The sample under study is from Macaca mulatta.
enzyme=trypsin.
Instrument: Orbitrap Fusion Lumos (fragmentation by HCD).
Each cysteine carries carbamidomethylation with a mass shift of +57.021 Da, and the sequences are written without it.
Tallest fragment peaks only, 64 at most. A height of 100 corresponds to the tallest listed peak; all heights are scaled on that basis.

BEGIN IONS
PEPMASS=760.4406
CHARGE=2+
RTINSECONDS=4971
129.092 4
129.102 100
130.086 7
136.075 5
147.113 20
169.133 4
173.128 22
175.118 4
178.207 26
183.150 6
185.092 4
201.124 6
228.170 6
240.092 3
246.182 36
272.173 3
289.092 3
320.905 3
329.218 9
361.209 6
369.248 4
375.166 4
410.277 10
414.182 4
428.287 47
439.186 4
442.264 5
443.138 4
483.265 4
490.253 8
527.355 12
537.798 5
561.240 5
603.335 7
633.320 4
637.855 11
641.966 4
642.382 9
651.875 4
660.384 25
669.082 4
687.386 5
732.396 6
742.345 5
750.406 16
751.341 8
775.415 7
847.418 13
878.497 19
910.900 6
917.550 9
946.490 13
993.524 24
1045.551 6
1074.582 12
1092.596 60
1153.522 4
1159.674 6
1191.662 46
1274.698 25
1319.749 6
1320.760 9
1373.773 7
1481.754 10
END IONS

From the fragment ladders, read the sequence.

For precursor m/z 760.4406 and charge 2+: neutral mass 1518.867 Da.

Reading from the C-terminal end, the y series starts at water plus a proton (19.018):
y1 147.113: +128.095 = K
y2 246.182: +99.069 = V
y3 361.209: +115.027 = D
y4 490.253: +129.044 = E
y5 603.335: +113.082 = L/I
y6 750.406: +147.071 = F
y7 878.497: +128.091 = K
y8 993.524: +115.027 = D
y9 1092.596: +99.072 = V
y10 1191.662: +99.066 = V
y11 1319.749: +128.087 = K
From the last y ion to the whole peptide (MH+): 200.12 = a gap that fits L/I + S, or T + V (order open)

b fragments, read from the N-terminus, starting with one proton (1.007):
b2 201.124: +200.117 = a gap that fits L/I + S, or T + V (order open)
b3 329.218: +128.094 = K
b4 428.287: +99.069 = V
b5 527.355: +99.068 = V
b6 642.382: +115.027 = D
b8 917.550: +275.168 = a gap that fits F + K (order open)
b10 1159.674: +242.124 = a gap that fits E + L/I, or K + N (order open)
b11 1274.698: +115.024 = D
b12 1373.773: +99.075 = V
Gap between the last b ion and the whole peptide (MH+, less water): 128.09 = K

These steps get as far as [200.117]KVVDKFLEDVK, leaving the gaps open. I and L are not distinguished.

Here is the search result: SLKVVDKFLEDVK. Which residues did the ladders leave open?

200.117: SL, 200.116 by calculation
Peptide mass: 1518.866 Da (calculated).

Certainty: 99%
Identified fragments:
y(1)-H2O+: 129.10
y(1)-NH3+: 130.09
y(1)+: 147.11
a(2)+: 173.13
b(2)+: 201.12
y(2)-H2O+: 228.17
y(2)+: 246.18
b(3)+: 329.22
y(3)+: 361.21
b(4)-H2O+: 410.28
b(4)+: 428.29
internal-KVVD: 442.26
y(4)+: 490.25
b(5)+: 527.36
y(9)-H2O++: 537.80
y(5)+: 603.34
b(11)++: 637.86
b(6)+: 642.38
y(11)-NH3++: 651.88
y(11)++: 660.38
b(12)++: 687.39
y(6)-H2O+: 732.40
y(6)+: 750.41
y(7)+: 878.50
b(8)+: 917.55
y(8)+: 993.52
y(9)-H2O+: 1074.58
y(9)+: 1092.60
b(10)+: 1159.67
y(10)+: 1191.66
b(11)+: 1274.70
y(11)+: 1319.75
y(11)+ 13C: 1320.76
b(12)+: 1373.77